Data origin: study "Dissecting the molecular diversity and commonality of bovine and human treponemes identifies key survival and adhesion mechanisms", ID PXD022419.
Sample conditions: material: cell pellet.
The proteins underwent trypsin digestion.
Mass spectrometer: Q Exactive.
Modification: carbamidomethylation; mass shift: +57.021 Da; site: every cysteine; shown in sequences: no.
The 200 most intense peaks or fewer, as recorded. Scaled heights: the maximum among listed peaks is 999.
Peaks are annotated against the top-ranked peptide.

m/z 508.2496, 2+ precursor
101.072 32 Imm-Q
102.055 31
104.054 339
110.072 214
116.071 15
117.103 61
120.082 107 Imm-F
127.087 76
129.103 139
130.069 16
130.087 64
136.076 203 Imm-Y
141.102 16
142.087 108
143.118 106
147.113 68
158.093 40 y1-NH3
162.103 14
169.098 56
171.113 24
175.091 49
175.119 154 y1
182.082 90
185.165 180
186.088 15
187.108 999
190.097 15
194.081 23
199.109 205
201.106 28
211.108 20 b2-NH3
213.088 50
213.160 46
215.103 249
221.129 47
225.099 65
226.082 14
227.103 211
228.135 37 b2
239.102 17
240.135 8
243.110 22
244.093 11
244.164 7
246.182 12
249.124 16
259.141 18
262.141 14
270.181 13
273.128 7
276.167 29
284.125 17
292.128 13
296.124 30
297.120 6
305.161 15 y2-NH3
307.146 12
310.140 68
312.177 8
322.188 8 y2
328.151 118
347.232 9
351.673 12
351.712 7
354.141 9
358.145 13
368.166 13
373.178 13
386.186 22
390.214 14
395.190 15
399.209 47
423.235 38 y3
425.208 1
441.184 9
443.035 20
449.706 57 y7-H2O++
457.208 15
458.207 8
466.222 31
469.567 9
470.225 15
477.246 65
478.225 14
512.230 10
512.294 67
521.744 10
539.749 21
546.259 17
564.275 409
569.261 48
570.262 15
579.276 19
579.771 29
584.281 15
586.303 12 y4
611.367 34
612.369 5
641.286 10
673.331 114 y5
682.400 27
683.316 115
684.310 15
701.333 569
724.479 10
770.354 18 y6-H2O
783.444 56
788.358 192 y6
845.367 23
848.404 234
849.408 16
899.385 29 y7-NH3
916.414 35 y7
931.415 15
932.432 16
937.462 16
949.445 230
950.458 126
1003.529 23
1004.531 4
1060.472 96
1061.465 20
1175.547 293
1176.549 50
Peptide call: VQDSYTFR
Certainty: very likely, 90%
Elemental formula: C45H66N12O15; Backbone bonds with an ion: 7 of 7; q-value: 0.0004; Source protein: Histidine ammonia-lyase (hutH, A0AAE6M7T2); Residues: 274-281; Stretches of unproven order: none
Likely also present: DVMPETFHSSNTR, charge 3, m/z 507.57; its peaks: b2 = 215.10 | y2 = 276.17 | y4 = 477.25 | y5 = 564.28 | y6 = 701.33 | y7 = 848.40 | y8 = 949.45 | y10 = 1175.55